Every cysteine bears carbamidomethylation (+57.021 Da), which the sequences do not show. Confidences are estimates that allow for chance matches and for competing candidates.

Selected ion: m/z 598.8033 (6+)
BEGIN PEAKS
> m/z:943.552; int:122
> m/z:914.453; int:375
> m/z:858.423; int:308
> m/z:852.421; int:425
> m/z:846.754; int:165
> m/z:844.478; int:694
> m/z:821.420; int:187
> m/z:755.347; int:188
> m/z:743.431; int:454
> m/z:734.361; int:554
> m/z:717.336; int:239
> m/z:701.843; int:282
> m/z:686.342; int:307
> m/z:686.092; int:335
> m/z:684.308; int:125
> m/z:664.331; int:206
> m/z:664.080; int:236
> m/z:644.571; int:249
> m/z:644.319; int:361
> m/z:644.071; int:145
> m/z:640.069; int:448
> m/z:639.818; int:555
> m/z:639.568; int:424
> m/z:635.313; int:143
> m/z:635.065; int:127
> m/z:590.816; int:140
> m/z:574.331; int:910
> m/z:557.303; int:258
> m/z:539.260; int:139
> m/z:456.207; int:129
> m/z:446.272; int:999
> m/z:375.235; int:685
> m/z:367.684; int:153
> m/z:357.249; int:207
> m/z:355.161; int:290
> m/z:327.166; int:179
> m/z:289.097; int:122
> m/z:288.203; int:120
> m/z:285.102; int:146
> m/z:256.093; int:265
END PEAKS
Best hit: HM[Oxidation]VLAAAETHPDIPIVLHQDHGSSPAICQASIR (90%)
Modifications: oxidation on M2; Calculated mass: 3586.7773 Da; Mass error: -0.3 ppm; Matched intensity: 43%; Bonds covered: 10 of 32; From protein: Fructose-bisphosphate aldolase, chromosomal (cbbAC, Q59100); Position in protein: 64-96; Taxon: Cupriavidus necator; Stretches of unproven order: H1-M2, V3-H10, P11-I13, P14-S24, P25-A26, I32-R33
Peak assignments:
285.102,b2
288.203,y2
289.097,int CQ
367.684,y6 2+
375.235,y3
446.272,y4
539.260,b10 2+
557.303,y5-NH3
574.331,y5
701.843,b13 2+
717.336,y6-NH3
734.361,y6
858.423,b24 3+
914.453,b26 3+

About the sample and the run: Sampled organism(s): Cupriavidus necator H16. Conditions of this sample: strain: H16 (DSM 428); genome: GCA_000009285.2; material: whole cells; setting: chemostat steady state; medium: minimal medium, ammonium limitation (fructose carbon source); dilution rate: 0.20 per hour. Peptides were produced with trypsin as the protease. Measured on Q Exactive HF (HCD).